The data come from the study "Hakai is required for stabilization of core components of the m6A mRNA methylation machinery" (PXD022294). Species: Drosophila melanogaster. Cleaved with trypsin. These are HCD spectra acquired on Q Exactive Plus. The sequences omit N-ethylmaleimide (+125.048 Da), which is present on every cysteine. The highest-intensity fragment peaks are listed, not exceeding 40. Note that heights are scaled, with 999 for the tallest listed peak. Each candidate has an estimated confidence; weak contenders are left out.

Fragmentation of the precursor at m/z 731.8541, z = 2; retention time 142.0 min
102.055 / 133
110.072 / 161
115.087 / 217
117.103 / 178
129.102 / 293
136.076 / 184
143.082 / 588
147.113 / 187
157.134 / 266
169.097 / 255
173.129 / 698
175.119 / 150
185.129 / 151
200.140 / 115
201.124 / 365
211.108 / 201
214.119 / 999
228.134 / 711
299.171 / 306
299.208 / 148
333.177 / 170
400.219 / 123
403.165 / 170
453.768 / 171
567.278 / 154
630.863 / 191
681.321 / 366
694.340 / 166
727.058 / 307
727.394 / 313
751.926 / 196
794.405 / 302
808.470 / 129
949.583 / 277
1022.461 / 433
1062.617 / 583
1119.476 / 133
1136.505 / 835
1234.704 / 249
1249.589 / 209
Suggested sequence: AAALNCINSFGEK - 99%
PTMs: only the fixed ones
Elemental formula: C63H99N17O21S
Precursor error: +1.0 ppm
Intensity explained: 45%
Bonds covered: 9 of 12
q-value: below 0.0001
Measured neutral mass: 1461.694 Da
Matched peaks: y1 = 147.113; y3 = 333.177; y5 = 567.278; y6 = 681.321; y7 = 794.405; y8 = 1022.461; y9 = 1136.505; y10 = 1249.589; b2 = 143.082; b3 = 214.119; y1-H2O = 129.102; y9-NH3 = 1119.476; a2 = 115.087; int ALN = 299.171; Imm-E = 102.055